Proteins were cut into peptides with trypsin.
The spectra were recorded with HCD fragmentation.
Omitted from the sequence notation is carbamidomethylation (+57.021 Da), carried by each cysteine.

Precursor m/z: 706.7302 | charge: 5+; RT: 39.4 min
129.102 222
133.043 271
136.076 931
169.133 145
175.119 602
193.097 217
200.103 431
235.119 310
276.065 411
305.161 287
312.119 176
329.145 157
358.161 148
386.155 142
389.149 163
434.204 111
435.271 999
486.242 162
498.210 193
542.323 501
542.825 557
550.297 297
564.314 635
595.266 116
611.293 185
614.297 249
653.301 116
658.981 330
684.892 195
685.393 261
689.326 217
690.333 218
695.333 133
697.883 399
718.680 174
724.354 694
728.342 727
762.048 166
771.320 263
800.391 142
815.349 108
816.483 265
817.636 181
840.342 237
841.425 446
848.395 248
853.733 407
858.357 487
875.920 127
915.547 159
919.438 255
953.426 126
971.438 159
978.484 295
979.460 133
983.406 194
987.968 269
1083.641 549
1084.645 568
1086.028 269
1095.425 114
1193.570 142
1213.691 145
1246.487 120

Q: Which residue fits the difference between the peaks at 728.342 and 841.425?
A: Delta = 113.083; match: leucine or isoleucine (L/I) (residue mass 113.084).

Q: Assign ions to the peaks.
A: {"y1": 175.119, "y4": 486.242, "y6": 614.297, "y7": 728.342, "y8": 841.425, "y9": 978.484, "y11": 1193.570, "y12^2+": 690.333, "y15^2+": 875.920, "y16^2+": 919.438, "y17^2+": 987.968, "y17^3+": 658.981, "y19^2+": 1086.028, "y19^3+": 724.354, "y20^3+": 762.048, "y21^3+": 800.391, "y22^3+": 853.733, "b4": 498.210, "b5": 611.293, "b6": 771.320, "b7": 858.357, "b8": 971.438, "b10": 1246.487, "y17-17^2+": 979.460, "b7-18": 840.342, "b8-18": 953.426, "int. PH": 235.119, "int. CD": 276.065, "int. ICD": 389.149, "int. PHLCS": 595.266, "Imm-C(cam)": 133.043, "Imm-Y": 136.076}

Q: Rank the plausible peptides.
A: [Carbamyl]-GYPHLCSICDLPVHSNKEWSQHINGASHSR
Probability correct: 0.99